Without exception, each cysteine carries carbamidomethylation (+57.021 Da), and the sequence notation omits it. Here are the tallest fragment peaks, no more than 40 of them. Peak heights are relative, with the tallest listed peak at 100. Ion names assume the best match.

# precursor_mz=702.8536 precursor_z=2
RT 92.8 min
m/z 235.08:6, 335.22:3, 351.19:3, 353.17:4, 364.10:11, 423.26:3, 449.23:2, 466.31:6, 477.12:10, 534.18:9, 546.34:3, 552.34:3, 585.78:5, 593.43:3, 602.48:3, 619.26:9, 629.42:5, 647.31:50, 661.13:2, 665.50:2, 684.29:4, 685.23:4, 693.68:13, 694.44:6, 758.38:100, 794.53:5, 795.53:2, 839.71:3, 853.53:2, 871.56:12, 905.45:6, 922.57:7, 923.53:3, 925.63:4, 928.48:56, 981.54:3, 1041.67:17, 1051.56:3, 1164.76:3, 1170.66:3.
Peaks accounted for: 546.34 [y4]; 758.38 [y6]; 871.56 [y7]; 928.48 [y8]; 1041.67 [y9]; 1170.66 [y10]; 585.78 [y10++]; 235.08 [b2]; 364.10 [b3]; 477.12 [b4]; 534.18 [b5]; 647.31 [b6]; 853.53 [y7-H2O]; 629.42 [b6-H2O]; 449.23 [a4]; 619.26 [a6]; 693.68 [parent-H2O++]
Call: AYEIGLPDEELR (0.99)
PTMs: none
Elemental formula: C62H97N15O22
Calculated mass: 1403.6933 Da
Intensity explained: 79%
Backbone bonds with an ion: 6 of 11
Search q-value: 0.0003
Protein match: Uncharacterized ATPase YjoB (yjoB, O34703)
Protein's organism: Bacillus subtilis
Neutral mass: 1403.693 Da

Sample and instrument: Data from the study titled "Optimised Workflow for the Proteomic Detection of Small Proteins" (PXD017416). The sample derives from Bacillus subtilis subsp. subtilis str. 168. Sample details: strain: 168 trp+; material: cells; extract: trypsin digest; method: LTQ Orbitrap Elite, CID. Proteolytic enzyme: trypsin. The experiment used CID for fragmentation. Fragments were measured at unit resolution, so match them within 0.5 m/z.